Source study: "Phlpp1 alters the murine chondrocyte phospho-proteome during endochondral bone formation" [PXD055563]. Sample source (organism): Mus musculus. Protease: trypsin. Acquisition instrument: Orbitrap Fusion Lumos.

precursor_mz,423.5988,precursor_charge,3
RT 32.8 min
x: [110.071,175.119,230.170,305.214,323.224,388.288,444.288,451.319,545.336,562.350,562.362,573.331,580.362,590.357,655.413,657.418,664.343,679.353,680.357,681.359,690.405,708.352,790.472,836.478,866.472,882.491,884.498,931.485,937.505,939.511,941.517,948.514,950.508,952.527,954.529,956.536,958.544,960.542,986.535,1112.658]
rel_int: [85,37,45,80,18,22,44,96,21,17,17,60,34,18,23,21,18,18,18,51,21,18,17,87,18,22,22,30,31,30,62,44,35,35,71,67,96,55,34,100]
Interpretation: EK(tmtpro)AGAGK(tmtpro) (0.50); else other (0.50)
Measured neutral mass: 1267.775 Da
Peak annotations: 305.21 is tag ion, 451.32 is y1, 545.34 is b2-NH3, 562.35 is b2, 690.41 is b4